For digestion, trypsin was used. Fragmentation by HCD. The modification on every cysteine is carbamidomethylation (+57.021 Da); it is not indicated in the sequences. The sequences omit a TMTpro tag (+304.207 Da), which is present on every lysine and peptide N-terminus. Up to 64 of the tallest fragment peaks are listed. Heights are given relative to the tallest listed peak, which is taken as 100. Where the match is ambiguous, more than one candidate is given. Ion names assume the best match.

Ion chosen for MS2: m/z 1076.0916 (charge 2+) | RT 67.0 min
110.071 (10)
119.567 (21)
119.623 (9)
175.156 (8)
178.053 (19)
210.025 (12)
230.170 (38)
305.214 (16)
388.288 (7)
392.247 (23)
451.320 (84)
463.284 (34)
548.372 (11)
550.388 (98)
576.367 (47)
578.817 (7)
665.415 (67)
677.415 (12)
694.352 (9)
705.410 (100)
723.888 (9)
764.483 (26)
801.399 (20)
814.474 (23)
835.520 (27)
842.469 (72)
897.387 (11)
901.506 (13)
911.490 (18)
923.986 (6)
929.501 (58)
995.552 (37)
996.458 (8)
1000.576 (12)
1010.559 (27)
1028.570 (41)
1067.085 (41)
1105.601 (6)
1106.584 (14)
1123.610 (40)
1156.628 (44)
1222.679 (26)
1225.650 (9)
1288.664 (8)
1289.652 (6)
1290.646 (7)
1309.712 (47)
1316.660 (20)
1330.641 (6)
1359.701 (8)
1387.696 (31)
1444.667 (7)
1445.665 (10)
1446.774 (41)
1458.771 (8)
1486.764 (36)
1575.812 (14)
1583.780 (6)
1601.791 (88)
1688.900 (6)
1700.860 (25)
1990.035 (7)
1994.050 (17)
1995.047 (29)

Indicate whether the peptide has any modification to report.
No, none.

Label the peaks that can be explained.
y1 +K: 451.320
y2 +V: 550.388
y3 +D: 665.415
y4 +V: 764.483
y5 +A: 835.520
y6 +C: 995.552
y7 +Q: 1123.610
y8 +V: 1222.679
y9 +S: 1309.712
y10 +H: 1446.774
y10^2: 723.888
y11 +E: 1575.812
y12 +L: 1688.900
b1 +S: 392.247
b2 +A: 463.284
b3 +L: 576.367
b4 +E: 705.410
b5 +H: 842.469
b6 +S: 929.501
b7 +V: 1028.570
b8 +Q: 1156.628
b8^2: 578.817
b9 +C: 1316.660
b10 +A: 1387.696
b10^2: 694.352
b11 +V: 1486.764
b12 +D: 1601.791
b12^2: 801.399
b13 +V: 1700.860
y7-H2O: 1105.601
y7-NH3: 1106.584
b6-H2O: 911.490
b7-H2O: 1010.559
b12-H2O: 1583.780
a3: 548.372
a4: 677.415
a5: 814.474
a6: 901.506
a7: 1000.576
a9: 1288.664
a10: 1359.701
a11: 1458.771
p-H2O^2: 1067.085
Imm-H: 110.071
whole tag: 305.214

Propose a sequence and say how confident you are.
SALEHSVQCAVDVK (almost certain, 99%)

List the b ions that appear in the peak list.
b1, b2, b3, b4, b5, b6, b7, b8, b9, b10, b11, b12 and b13.